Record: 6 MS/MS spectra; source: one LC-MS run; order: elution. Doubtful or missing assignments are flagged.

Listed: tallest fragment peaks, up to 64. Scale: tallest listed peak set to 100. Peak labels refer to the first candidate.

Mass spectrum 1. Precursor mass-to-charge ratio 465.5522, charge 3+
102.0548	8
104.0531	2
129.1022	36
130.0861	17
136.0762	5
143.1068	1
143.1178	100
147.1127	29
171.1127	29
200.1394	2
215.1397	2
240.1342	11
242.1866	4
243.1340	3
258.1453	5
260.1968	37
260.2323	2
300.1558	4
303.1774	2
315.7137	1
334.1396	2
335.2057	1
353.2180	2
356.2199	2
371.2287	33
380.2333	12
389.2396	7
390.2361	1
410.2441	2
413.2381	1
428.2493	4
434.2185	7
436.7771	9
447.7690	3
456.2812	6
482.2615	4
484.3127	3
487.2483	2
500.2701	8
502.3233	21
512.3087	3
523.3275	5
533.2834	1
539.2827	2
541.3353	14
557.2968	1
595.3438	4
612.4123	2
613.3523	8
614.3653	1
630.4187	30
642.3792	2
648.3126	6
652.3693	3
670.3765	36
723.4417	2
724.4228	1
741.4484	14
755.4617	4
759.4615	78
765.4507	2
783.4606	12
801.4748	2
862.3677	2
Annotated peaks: 303.1774 = y2 +QR; 434.2185 = y3 +M; 533.2834 = y4 +V; 648.3126 = y5 +D; 200.1394 = b2 +AK; 487.2483 = b5 +TAD; 862.3677 = b8 +MED; 102.0548 = E immonium; 104.0531 = M immonium
Possible identities:
1. AKTADMEDVMQR, 90%
Theoretical neutral mass: 1393.6330 Da; Precursor error: +1.3 ppm

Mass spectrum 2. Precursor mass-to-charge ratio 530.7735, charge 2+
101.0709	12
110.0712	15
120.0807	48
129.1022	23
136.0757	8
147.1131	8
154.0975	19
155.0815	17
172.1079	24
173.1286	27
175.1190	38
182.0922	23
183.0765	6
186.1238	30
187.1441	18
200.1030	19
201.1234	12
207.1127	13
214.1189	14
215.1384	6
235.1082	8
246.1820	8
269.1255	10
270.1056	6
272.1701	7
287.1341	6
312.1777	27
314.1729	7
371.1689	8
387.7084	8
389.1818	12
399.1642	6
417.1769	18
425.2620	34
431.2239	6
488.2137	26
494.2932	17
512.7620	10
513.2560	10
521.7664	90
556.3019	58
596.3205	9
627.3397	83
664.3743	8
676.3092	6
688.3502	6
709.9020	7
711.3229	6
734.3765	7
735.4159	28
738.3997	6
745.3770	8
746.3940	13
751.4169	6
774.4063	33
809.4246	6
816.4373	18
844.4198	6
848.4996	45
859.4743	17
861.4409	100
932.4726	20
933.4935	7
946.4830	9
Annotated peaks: 175.1190 = y1 +R; 312.1777 = y2 +H; 425.2620 = y3 +I; 556.3019 = y4 +M; 627.3397 = y5 +A; 314.1729 = y5^2+; 774.4063 = y6 +F; 387.7084 = y6^2+; 861.4409 = y7 +S; 431.2239 = y7^2+; 932.4726 = y8 +A; 200.1030 = b2 +QA; 287.1341 = b3 +S; 844.4198 = y7-NH3; 182.0922 = b2-H2O; 183.0765 = b2-NH3; 269.1255 = b3-H2O; 270.1056 = b3-NH3; 417.1769 = b4-NH3; 488.2137 = b5-NH3; 101.0709 = a1; 172.1079 = a2; 521.7664 = p-H2O^2+; 207.1127 = internal-SF-CO; 235.1082 = internal-SF; 110.0712 = H immonium; 120.0807 = F immonium
Possible identities:
1. QASFAMIHR, 99%
Theoretical neutral mass: 1059.5284 Da; Precursor error: +3.8 ppm
Further peaks fit a co-eluting peptide: NVIAFRDVK (2+), giving 147.1131 = y1; 214.1189 = b2; 246.1820 = y2; 664.3743 = y5; 735.4159 = y6; 816.4373 = b7; 848.4996 = y7

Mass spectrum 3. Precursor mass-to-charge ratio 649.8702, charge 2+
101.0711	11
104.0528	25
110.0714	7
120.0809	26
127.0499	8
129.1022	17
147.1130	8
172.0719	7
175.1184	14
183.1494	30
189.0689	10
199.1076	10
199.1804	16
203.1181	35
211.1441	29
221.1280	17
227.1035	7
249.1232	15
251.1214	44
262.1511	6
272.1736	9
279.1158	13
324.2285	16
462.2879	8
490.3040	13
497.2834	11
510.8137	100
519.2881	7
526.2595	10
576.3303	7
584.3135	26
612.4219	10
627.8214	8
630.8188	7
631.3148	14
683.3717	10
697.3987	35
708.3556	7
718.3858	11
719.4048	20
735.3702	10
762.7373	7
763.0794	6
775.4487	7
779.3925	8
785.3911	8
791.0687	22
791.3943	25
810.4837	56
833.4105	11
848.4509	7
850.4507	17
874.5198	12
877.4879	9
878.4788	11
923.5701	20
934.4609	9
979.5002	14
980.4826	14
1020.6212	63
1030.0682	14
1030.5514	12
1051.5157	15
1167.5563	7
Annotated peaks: 147.1130 = y1 +K; 497.2834 = y4 +HNV; 584.3135 = y5 +S; 697.3987 = y6 +L; 810.4837 = y7 +L; 923.5701 = y8 +L; 462.2879 = y8^2+; 1020.6212 = y9 +P; 510.8137 = y9^2+; 576.3303 = y10^2+ +M; 279.1158 = b2 +FM; 129.1022 = y1-H2O; 251.1214 = a2; 183.1494 = internal-PL-CO; 211.1441 = internal-PL; 324.2285 = internal-PLL; 104.0528 = M immonium; 110.0714 = H immonium; 120.0809 = F immonium
Possible identities:
1. FMPLLLSHNVK, 99%
Theoretical neutral mass: 1297.7217 Da; Precursor error: +3.2 ppm
Further peaks fit a co-eluting peptide: GNTFAQIKTEDKDGYNAIQVAFDAQKESR (5+), giving 172.0719 = b2; 175.1184 = y1; 262.1511 = y2; 519.2881 = y4; 718.3858 = y6; 833.4105 = y7; 980.4826 = y8; 1051.5157 = y9

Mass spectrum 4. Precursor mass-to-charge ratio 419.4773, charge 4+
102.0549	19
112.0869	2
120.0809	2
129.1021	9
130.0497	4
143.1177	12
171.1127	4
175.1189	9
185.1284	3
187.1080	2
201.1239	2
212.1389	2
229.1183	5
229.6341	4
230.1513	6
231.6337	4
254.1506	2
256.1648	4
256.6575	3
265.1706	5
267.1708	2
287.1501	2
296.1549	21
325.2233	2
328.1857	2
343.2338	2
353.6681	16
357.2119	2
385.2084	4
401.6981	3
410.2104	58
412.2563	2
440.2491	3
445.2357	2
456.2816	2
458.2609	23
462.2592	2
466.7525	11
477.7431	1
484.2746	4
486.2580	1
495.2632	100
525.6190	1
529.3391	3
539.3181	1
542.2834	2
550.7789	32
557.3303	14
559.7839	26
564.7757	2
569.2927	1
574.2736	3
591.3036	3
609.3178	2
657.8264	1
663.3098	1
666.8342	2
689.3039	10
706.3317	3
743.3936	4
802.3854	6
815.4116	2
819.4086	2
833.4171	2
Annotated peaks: 175.1189 = y1 +R; 462.2592 = y3 +MR; 231.6337 = y3^2+; 591.3036 = y4 +E; 296.1549 = y4^2+; 706.3317 = y5 +D; 353.6681 = y5^2+; 819.4086 = y6 +L; 410.2104 = y6^2+; 466.7525 = y7^2+ +I; 495.2632 = y8^2+ +G; 559.7839 = y9^2+ +E; 609.3178 = y10^2+ +V; 666.8342 = y11^2+ +D; 230.1513 = b2 +TK; 343.2338 = b3 +L; 458.2609 = b4 +D; 229.6341 = b4^2+; 557.3303 = b5 +V; 743.3936 = b7 +EG; 445.2357 = y3-NH3; 574.2736 = y4-NH3; 287.1501 = y4-H2O^2+; 689.3039 = y5-NH3; 802.3854 = y6-NH3; 401.6981 = y6-NH3^2+; 486.2580 = y8-H2O^2+; 550.7789 = y9-H2O^2+; 657.8264 = y11-H2O^2+; 212.1389 = b2-H2O; 325.2233 = b3-H2O; 440.2491 = b4-H2O; 539.3181 = b5-H2O; 143.1177 = internal-GI-CO; 171.1127 = internal-GI; 201.1239 = internal-LD-CO; 229.1183 = internal-LD; 328.1857 = internal-LDV; 357.2119 = internal-KLD; 456.2816 = internal-KLDV; 102.0549 = E immonium; 112.0869 = R-NH3 immonium
Possible identities:
1. TKLDVEGILDEMRR, 99%
Theoretical neutral mass: 1673.8771 Da; Precursor error: +1.8 ppm

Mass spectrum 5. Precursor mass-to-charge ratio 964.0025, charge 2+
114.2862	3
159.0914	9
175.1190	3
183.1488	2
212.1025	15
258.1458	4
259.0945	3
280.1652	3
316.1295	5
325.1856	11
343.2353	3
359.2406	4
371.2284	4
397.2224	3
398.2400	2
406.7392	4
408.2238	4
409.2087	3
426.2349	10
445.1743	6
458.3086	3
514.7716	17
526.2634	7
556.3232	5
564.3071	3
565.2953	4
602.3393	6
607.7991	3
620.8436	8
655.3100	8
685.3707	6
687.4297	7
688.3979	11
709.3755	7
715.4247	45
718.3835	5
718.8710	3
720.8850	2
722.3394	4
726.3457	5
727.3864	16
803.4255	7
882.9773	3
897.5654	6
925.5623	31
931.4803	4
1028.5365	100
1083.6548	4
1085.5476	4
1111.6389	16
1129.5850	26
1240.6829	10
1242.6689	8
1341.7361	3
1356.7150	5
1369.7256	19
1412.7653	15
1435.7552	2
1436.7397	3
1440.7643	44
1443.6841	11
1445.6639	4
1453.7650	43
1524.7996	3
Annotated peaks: 175.1190 = y1 +R; 709.3755 = y6; 1443.6841 = y12; 722.3394 = y12^2+; 258.1458 = b3 +TVG; 371.2284 = b4 +L; 343.2353 = a4
Possible identities:
1. TVGLLPMMDFIPNHVSR, 55%

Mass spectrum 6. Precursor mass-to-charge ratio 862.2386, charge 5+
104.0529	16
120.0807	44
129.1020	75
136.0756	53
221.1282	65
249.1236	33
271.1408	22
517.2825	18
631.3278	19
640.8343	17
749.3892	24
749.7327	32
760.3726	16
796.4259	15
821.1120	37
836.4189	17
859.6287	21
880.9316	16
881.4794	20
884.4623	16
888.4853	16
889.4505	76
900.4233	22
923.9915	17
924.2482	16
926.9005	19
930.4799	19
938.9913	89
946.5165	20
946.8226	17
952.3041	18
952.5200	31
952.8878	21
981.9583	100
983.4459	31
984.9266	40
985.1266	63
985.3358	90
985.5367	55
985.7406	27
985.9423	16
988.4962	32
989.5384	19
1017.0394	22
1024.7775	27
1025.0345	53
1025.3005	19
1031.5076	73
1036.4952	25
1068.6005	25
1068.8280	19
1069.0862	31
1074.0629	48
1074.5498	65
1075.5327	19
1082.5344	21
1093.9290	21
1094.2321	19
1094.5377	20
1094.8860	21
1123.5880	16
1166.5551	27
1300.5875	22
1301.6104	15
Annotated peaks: 517.2825 = y5; 631.3278 = y6 +N; 760.3726 = y7 +E; 1036.4952 = y9 +FE; 1300.5875 = y11 +TY; 900.4233 = y15^2+; 981.9583 = y16^2+ +Y; 1031.5076 = y17^2+ +V; 1166.5551 = y20^2+ +GNV; 796.4259 = b14^2+; 889.4505 = b16^2+ +EG; 938.9913 = b17^2+ +V; 1017.0394 = b19^2+ +VG; 1074.0629 = b20^2+ +N; 1123.5880 = b21^2+ +V; 749.3892 = b21^3+; 129.1020 = y1-H2O; 880.9316 = b16-NH3^2+; 930.4799 = b17-NH3^2+; 271.1408 = internal-VGN; 104.0529 = M immonium; 120.0807 = F immonium; 136.0756 = Y immonium
Possible identities:
1. FSSQTKDKLVNTEIEGVVGNVVYEEIKTYFEENPAMAK, 90%
Theoretical neutral mass: 4306.1355 Da; Precursor error: +4.9 ppm

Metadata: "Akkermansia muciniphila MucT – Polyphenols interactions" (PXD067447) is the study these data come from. Sample species: Akkermansia muciniphila ATCC BAA-835. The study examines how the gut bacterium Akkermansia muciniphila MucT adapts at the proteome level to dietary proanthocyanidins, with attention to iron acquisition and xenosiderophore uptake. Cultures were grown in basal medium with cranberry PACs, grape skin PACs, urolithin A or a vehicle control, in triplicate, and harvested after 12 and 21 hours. Sample conditions: strain: MucT (ATCC BAA-835); material: cells; medium: basal medium; treatment: vehicle control; time: 12 h. The protein sample was treated with trypsin for digestion. Instrument used: Orbitrap Exploris 480. Fragmentation used: HCD.